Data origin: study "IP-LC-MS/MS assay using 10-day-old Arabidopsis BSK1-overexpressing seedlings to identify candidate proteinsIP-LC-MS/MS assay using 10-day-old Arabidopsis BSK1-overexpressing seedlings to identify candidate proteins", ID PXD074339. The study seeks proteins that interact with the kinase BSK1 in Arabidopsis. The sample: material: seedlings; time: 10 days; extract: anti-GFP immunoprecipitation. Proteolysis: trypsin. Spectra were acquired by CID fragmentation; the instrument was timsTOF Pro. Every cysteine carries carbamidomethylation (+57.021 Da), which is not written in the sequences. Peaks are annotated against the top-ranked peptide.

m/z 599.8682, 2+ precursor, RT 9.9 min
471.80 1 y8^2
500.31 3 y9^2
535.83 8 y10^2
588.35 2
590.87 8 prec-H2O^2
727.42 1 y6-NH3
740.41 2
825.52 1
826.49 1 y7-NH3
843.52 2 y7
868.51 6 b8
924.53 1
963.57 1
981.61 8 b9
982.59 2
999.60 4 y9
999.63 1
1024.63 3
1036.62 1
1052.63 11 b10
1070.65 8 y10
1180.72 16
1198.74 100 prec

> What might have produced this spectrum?
KAGVVRQELAK (very high, 99%)